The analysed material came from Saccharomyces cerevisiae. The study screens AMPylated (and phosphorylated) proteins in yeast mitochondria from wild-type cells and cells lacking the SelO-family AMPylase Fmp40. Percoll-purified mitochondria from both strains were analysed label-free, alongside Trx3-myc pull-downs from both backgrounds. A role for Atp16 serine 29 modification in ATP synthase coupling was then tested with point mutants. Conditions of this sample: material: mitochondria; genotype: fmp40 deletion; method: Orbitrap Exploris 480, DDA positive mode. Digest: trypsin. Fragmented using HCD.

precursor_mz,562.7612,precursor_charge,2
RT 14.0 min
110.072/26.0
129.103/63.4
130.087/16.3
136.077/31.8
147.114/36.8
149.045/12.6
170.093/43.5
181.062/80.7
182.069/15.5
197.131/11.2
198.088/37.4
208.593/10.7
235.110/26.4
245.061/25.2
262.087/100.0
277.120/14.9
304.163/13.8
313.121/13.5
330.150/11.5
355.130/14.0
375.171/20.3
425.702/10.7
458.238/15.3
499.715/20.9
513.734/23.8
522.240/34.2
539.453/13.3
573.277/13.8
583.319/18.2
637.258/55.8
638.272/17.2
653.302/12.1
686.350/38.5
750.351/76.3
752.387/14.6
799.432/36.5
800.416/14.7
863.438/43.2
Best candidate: NM[+15.9949]LLDM[+15.9949]NNK - confident, 99%
Mods: oxidation on M2 and oxidation on M6
Molecular formula: C44H77N13O17S2
Calculated mass: 1123.5002 Da
Intensity explained: 55%
Cleavages seen: 5 of 8
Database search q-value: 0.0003
Protein: Small ribosomal subunit protein uS3m (VAR1, P02381)
Species: Saccharomyces cerevisiae
Residues whose order the peaks leave open: N1-M2, M6-N8
Labelled peaks:
110.072/26.0 = ?
129.103/63.4 = y1-H2O
130.087/16.3 = y1-NH3
136.077/31.8 = ?
147.114/36.8 = y1
149.045/12.6 = ?
170.093/43.5 = ?
181.062/80.7 = ?
182.069/15.5 = ?
197.131/11.2 = ?
198.088/37.4 = b2-CH4SO
208.593/10.7 = ?
235.110/26.4 = ?
245.061/25.2 = b2-NH3
262.087/100.0 = b2
277.120/14.9 = ?
304.163/13.8 = ?
313.121/13.5 = ?
330.150/11.5 = ?
355.130/14.0 = ?
375.171/20.3 = b3
425.702/10.7 = ?
458.238/15.3 = y4-CH4SO
499.715/20.9 = ?
513.734/23.8 = ?
522.240/34.2 = y4
539.453/13.3 = ?
573.277/13.8 = ?
583.319/18.2 = ?
637.258/55.8 = y5
638.272/17.2 = ?
653.302/12.1 = ?
686.350/38.5 = y6-CH4SO
750.351/76.3 = y6
752.387/14.6 = ?
799.432/36.5 = y7-CH4SO
800.416/14.7 = ?
863.438/43.2 = y7